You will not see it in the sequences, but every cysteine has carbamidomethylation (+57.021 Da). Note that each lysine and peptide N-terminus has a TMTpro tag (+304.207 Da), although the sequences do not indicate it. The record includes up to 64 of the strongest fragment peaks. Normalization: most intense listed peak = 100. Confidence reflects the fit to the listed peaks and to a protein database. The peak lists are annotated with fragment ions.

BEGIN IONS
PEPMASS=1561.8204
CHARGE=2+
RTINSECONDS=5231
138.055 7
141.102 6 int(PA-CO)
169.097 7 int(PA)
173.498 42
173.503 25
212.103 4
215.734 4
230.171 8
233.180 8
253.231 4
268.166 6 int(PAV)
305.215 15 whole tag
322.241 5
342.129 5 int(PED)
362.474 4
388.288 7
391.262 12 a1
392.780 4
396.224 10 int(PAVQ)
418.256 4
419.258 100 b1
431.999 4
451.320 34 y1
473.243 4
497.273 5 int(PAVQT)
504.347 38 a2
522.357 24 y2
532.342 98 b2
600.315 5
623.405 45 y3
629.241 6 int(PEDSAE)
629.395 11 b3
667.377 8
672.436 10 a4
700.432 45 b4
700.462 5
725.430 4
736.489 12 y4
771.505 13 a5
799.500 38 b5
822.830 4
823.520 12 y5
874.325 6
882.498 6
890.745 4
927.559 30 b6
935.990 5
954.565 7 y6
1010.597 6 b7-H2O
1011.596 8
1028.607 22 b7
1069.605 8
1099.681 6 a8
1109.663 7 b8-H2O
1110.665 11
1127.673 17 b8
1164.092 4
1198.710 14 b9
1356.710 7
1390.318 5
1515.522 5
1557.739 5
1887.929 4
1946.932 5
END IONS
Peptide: NLPAVQTVAPMPEDSAENMSITAK
Reliability: very high
Also possible: none found
Mods: only the fixed ones; Error: -0.7 ppm; Explained intensity: 73%; Cleavages seen: 15 of 23; From protein: Neurobeachin (Nbea, A0A8I6AP41); Location: 1853-1876; Taxon: Rattus norvegicus; Neutral mass: 3121.626 Da; Order not shown by the fragments: P10-N18

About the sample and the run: Sample from Rattus norvegicus. Recorded for this sample: material: whole brain. The digest was prepared with trypsin. Instrument: Orbitrap Fusion (fragmentation by HCD).